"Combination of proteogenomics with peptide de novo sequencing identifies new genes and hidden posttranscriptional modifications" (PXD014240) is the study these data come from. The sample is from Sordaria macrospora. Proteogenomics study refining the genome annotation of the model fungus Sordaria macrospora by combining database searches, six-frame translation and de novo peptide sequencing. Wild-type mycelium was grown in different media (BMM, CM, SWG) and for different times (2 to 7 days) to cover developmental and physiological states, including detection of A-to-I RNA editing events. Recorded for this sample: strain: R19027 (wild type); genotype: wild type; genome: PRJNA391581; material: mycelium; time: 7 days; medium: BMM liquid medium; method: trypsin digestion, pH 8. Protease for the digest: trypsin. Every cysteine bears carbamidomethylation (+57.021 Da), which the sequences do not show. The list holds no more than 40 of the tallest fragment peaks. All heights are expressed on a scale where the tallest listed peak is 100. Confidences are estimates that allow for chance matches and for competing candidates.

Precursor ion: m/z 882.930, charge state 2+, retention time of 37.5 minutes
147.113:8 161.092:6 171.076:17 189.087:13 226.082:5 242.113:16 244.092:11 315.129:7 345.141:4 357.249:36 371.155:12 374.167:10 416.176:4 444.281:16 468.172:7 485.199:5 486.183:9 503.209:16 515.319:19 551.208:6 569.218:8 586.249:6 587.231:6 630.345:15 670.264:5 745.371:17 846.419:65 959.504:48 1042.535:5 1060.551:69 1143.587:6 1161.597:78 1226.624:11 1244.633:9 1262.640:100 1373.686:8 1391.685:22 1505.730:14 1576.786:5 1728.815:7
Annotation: 147.113 -> y1 +K, 357.249 -> y3 +PI, 444.281 -> y4 +S, 515.319 -> y5 +A, 630.345 -> y6 +D, 745.371 -> y7 +D, 846.419 -> y8 +T, 959.504 -> y9 +L, 1060.551 -> y10 +T, 1161.597 -> y11 +T, 1262.640 -> y12 +T, 1391.685 -> y13 +E, 1505.730 -> y14 +N, 189.087 -> b2 +ST, 374.167 -> b4 +AN, 503.209 -> b5 +E, 1042.535 -> y10-H2O, 1143.587 -> y11-H2O, 1244.633 -> y12-H2O, 1373.686 -> y13-H2O, 171.076 -> b2-H2O, 242.113 -> b3-H2O, 485.199 -> b5-H2O, 486.183 -> b5-NH3, 586.249 -> b6-H2O, 587.231 -> b6-NH3, 161.092 -> a2, 226.082 -> internal NE-H2O, 244.092 -> internal NE, 315.129 -> internal ANE, 345.141 -> internal NET, 371.155 -> internal DASP, 416.176 -> internal TANE
ID: STANETTTLTDDASPIK (confidence 99%)
Mods: none | Formula: C72H121N19O32 | Calculated mass: 1763.8425 Da | Backbone bonds with an ion: 14 of 16 | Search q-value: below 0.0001 | Taxon: Sordaria macrospora | Observed mass: 1763.845 Da